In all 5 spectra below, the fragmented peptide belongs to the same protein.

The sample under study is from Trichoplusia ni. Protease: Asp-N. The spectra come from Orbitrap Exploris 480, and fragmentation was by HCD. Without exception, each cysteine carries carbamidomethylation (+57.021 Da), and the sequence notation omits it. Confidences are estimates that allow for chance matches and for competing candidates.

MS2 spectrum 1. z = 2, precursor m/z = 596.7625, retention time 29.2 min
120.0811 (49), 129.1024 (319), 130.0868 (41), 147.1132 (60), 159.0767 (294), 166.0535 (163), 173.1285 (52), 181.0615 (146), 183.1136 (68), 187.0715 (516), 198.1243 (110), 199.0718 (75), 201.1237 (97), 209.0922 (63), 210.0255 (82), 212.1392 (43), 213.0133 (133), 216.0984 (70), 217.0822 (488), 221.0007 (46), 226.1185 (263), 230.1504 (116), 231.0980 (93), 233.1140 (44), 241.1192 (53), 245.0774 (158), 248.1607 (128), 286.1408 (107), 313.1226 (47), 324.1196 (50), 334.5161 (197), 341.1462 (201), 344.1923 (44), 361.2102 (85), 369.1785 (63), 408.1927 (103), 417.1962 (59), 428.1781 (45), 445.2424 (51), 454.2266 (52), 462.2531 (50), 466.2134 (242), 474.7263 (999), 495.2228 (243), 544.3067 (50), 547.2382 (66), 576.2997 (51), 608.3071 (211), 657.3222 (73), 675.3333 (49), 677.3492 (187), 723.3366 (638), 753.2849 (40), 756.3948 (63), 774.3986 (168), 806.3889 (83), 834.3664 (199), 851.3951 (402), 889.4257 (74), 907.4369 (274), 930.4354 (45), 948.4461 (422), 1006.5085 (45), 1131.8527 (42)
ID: DEPQDLSCTK, 99%
Peak labels:
120.0811 49 ?
129.1024 319 y1-H2O
130.0868 41 y1-NH3
147.1132 60 y1
159.0767 294 ?
166.0535 163 ?
173.1285 52 internal LS-CO
181.0615 146 ?
183.1136 68 internal LS-H2O
187.0715 516 ?
198.1243 110 internal PQ-CO
199.0718 75 ?
201.1237 97 internal LS
209.0922 63 ?
210.0255 82 ?
212.1392 43 ?
213.0133 133 ?
216.0984 70 ?
217.0822 488 a2
221.0007 46 ?
226.1185 263 internal PQ
230.1504 116 y2-H2O
231.0980 93 ?
233.1140 44 ?
241.1192 53 ?
245.0774 158 b2
248.1607 128 y2
286.1408 107 ?
313.1226 47 ?
324.1196 50 b3-H2O
334.5161 197 ?
341.1462 201 internal PQD
344.1923 44 ?
361.2102 85 ?
369.1785 63 ?
408.1927 103 y3
417.1962 59 y7-H2O 2+
428.1781 45 ?
445.2424 51 ?
454.2266 52 ?
462.2531 50 ?
466.2134 242 y8-NH3 2+
474.7263 999 y8 2+
495.2228 243 y4
544.3067 50 ?
547.2382 66 ?
576.2997 51 ?
608.3071 211 y5
657.3222 73 ?
675.3333 49 ?
677.3492 187 ?
723.3366 638 y6
753.2849 40 ?
756.3948 63 ?
774.3986 168 ?
806.3889 83 ?
834.3664 199 y7-NH3
851.3951 402 y7
889.4257 74 ?
907.4369 274 ?
930.4354 45 y8-H2O
948.4461 422 y8
1006.5085 45 ?
1131.8527 42 ?

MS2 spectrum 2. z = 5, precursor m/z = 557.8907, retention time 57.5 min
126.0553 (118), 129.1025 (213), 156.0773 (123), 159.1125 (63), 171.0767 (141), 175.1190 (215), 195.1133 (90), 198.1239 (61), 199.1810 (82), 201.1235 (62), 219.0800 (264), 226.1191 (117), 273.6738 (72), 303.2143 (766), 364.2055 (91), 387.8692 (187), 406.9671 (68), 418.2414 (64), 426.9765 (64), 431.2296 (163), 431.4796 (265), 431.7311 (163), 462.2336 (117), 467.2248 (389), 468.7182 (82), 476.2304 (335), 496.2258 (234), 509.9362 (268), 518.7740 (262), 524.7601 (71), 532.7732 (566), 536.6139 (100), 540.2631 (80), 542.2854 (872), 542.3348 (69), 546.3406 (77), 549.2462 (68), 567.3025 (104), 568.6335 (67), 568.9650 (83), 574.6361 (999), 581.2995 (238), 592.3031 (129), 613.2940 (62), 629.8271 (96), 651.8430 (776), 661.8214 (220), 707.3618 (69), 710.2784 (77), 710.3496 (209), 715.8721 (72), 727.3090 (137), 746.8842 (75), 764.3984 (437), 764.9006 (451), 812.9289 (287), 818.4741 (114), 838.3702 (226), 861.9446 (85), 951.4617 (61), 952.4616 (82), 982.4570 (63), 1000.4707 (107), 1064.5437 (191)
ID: DMCRFKLLPPPQPDRSVSDKDKR, 99%
Peak labels:
126.0553 118 ?
129.1025 213 ?
156.0773 123 ?
159.1125 63 ?
171.0767 141 ?
175.1190 215 y1
195.1133 90 internal PP
198.1239 61 internal PQ-CO
199.1810 82 ?
201.1235 62 ?
219.0800 264 a2
226.1191 117 internal PQ
273.6738 72 y4 2+
303.2143 766 y2
364.2055 91 y9 3+
387.8692 187 b9 3+
406.9671 68 ?
418.2414 64 y3
426.9765 64 ?
431.2296 163 ?
431.4796 265 ?
431.7311 163 ?
462.2336 117 ?
467.2248 389 b7-H2O 2+
468.7182 82 ?
476.2304 335 b7 2+
496.2258 234 ?
509.9362 268 y13 3+
518.7740 262 ?
524.7601 71 ?
532.7732 566 b8 2+
536.6139 100 ?
540.2631 80 ?
542.2854 872 y14 3+
542.3348 69 ?
546.3406 77 y4
549.2462 68 ?
567.3025 104 ?
568.6335 67 ?
568.9650 83 ?
574.6361 999 y15 3+
581.2995 238 b9 2+
592.3031 129 internal CRFK
613.2940 62 ?
629.8271 96 b10 2+
651.8430 776 y11 2+
661.8214 220 ?
707.3618 69 y12-NH3 2+
710.2784 77 b5
710.3496 209 ?
715.8721 72 y12 2+
727.3090 137 ?
746.8842 75 ?
764.3984 437 y13 2+
764.9006 451 y13 2+ isotope
812.9289 287 y14 2+
818.4741 114 ?
838.3702 226 b6
861.9446 85 ?
951.4617 61 b7
952.4616 82 ?
982.4570 63 ?
1000.4707 107 ?
1064.5437 191 b8

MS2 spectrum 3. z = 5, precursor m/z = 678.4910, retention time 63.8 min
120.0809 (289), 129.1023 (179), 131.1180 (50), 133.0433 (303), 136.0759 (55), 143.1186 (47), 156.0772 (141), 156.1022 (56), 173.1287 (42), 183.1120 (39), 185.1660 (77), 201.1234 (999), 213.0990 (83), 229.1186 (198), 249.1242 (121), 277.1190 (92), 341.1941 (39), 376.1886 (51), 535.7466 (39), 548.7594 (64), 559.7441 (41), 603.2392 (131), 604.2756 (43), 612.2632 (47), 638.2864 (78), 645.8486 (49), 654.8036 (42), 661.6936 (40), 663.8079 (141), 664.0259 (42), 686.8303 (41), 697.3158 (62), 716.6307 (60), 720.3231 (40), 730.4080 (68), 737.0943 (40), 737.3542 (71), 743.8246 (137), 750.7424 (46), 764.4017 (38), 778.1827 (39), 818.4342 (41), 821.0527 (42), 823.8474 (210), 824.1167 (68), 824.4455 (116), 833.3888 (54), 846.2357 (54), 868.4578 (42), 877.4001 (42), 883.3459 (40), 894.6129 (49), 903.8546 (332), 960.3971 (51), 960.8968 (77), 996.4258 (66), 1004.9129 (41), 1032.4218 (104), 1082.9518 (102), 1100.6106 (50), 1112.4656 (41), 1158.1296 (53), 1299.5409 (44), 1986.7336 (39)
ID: DIFECKTCGLTGSLCCCTECAKVCHKGH, 99%
Peak labels:
120.0809 289 immonium F
129.1023 179 ?
131.1180 50 ?
133.0433 303 immonium C(cam)
136.0759 55 ?
143.1186 47 ?
156.0772 141 y1
156.1022 56 ?
173.1287 42 ?
183.1120 39 ?
185.1660 77 ?
201.1234 999 a2
213.0990 83 y2
229.1186 198 b2
249.1242 121 internal FE-CO
277.1190 92 internal FE
341.1941 39 y3
376.1886 51 b3
535.7466 39 ?
548.7594 64 y9 2+
559.7441 41 ?
603.2392 131 ?
604.2756 43 y10-H2O 2+
612.2632 47 ?
638.2864 78 y5
645.8486 49 ?
654.8036 42 y11-H2O 2+
661.6936 40 ?
663.8079 141 y11 2+
664.0259 42 ?
686.8303 41 ?
697.3158 62 ?
716.6307 60 ?
720.3231 40 y6-NH3
730.4080 68 ?
737.0943 40 ?
737.3542 71 y6
743.8246 137 y12 2+
750.7424 46 ?
764.4017 38 ?
778.1827 39 ?
818.4342 41 ?
821.0527 42 ?
823.8474 210 y13 2+
824.1167 68 ?
824.4455 116 ?
833.3888 54 ?
846.2357 54 ?
868.4578 42 ?
877.4001 42 ?
883.3459 40 ?
894.6129 49 ?
903.8546 332 y14 2+
960.3971 51 y15 2+
960.8968 77 y15 2+ isotope
996.4258 66 ?
1004.9129 41 ?
1032.4218 104 y17 2+
1082.9518 102 y18 2+
1100.6106 50 ?
1112.4656 41 ?
1158.1296 53 ?
1299.5409 44 ?
1986.7336 39 ?

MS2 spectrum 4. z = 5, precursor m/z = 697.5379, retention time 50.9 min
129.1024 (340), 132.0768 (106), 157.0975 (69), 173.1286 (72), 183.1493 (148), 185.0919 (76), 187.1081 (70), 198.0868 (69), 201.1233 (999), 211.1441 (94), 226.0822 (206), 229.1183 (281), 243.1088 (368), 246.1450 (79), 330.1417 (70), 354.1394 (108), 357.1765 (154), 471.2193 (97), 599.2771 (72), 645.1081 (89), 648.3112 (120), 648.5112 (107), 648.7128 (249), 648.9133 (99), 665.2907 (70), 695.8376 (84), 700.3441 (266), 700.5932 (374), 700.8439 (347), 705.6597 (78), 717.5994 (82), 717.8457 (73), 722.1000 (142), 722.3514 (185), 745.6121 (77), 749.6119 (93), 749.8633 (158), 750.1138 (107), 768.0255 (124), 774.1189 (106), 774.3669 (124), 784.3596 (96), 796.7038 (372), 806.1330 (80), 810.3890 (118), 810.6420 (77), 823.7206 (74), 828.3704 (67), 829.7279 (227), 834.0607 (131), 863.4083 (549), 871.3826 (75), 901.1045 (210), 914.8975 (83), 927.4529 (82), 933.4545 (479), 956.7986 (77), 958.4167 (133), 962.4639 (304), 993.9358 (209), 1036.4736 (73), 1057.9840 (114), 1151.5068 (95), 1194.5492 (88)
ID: DLQNQSPLTVSSVKASSSSSNSKDGAKDSNKDMA, 99%
Peak labels:
129.1024 340 ?
132.0768 106 ?
157.0975 69 internal SP-CO
173.1286 72 ?
183.1493 148 internal PL-CO
185.0919 76 internal SP
187.1081 70 internal VS
198.0868 69 ?
201.1233 999 a2
211.1441 94 internal PL
226.0822 206 ?
229.1183 281 b2
243.1088 368 internal QN
246.1450 79 ?
330.1417 70 internal NQS
354.1394 108 ?
357.1765 154 b3
471.2193 97 b4
599.2771 72 b5
645.1081 89 ?
648.3112 120 ?
648.5112 107 ?
648.7128 249 ?
648.9133 99 ?
665.2907 70 y6
695.8376 84 ?
700.3441 266 ?
700.5932 374 ?
700.8439 347 ?
705.6597 78 y21 3+
717.5994 82 ?
717.8457 73 ?
722.1000 142 ?
722.3514 185 ?
745.6121 77 ?
749.6119 93 ?
749.8633 158 ?
750.1138 107 ?
768.0255 124 ?
774.1189 106 ?
774.3669 124 ?
784.3596 96 y15 2+
796.7038 372 y24 3+
806.1330 80 ?
810.3890 118 ?
810.6420 77 ?
823.7206 74 ?
828.3704 67 ?
829.7279 227 y25 3+
834.0607 131 ?
863.4083 549 y26 3+
871.3826 75 y17 2+
901.1045 210 y27 3+
914.8975 83 y18 2+
927.4529 82 ?
933.4545 479 y28 3+
956.7986 77 ?
958.4167 133 y19 2+
962.4639 304 y29 3+
993.9358 209 y20 2+
1036.4736 73 y10
1057.9840 114 y21 2+
1151.5068 95 y11
1194.5492 88 y24 2+

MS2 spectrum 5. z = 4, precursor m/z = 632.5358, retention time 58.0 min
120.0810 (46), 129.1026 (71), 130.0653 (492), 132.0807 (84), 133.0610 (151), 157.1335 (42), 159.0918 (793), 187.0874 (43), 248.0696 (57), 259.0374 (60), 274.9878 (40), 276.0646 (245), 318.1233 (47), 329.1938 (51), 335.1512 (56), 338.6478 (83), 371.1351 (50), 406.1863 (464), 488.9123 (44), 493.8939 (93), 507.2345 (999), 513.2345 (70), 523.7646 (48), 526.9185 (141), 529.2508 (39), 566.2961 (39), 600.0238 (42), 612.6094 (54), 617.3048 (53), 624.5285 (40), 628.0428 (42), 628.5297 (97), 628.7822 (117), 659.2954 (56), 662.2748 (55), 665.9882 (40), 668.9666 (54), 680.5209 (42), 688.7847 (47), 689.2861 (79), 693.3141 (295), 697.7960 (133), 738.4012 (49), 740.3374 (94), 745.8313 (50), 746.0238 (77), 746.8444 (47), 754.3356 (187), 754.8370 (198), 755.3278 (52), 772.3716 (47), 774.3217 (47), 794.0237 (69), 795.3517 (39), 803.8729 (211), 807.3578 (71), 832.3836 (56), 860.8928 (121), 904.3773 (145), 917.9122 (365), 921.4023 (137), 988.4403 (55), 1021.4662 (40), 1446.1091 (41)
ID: DCWEKCRCKALVGGNWTARC, 99%
Peak labels:
120.0810 46 ?
129.1026 71 ?
130.0653 492 ?
132.0807 84 ?
133.0610 151 ?
157.1335 42 ?
159.0918 793 immonium W
187.0874 43 ?
248.0696 57 a2
259.0374 60 ?
274.9878 40 ?
276.0646 245 b2
318.1233 47 y2-NH3
329.1938 51 internal TAR
335.1512 56 y2
338.6478 83 y5-NH3 2+
371.1351 50 ?
406.1863 464 y3
488.9123 44 ?
493.8939 93 ?
507.2345 999 y4
513.2345 70 ?
523.7646 48 ?
526.9185 141 ?
529.2508 39 ?
566.2961 39 ?
600.0238 42 ?
612.6094 54 ?
617.3048 53 ?
624.5285 40 ?
628.0428 42 p-H2O 4+
628.5297 97 ?
628.7822 117 ?
659.2954 56 ?
662.2748 55 b9 2+
665.9882 40 ?
668.9666 54 ?
680.5209 42 ?
688.7847 47 b10-H2O 2+
689.2861 79 b10-NH3 2+
693.3141 295 y5
697.7960 133 b10 2+
738.4012 49 ?
740.3374 94 ?
745.8313 50 b11-NH3 2+
746.0238 77 ?
746.8444 47 ?
754.3356 187 b11 2+
754.8370 198 b11 2+ isotope
755.3278 52 ?
772.3716 47 ?
774.3217 47 ?
794.0237 69 ?
795.3517 39 b12-NH3 2+
803.8729 211 b12 2+
807.3578 71 y6
832.3836 56 b13 2+
860.8928 121 b14 2+
904.3773 145 y8-NH3
917.9122 365 b15 2+
921.4023 137 y8
988.4403 55 ?
1021.4662 40 ?
1446.1091 41 ?

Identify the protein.
HECT-type E3 ubiquitin transferase (LOC113492745, A0A7E5VD20).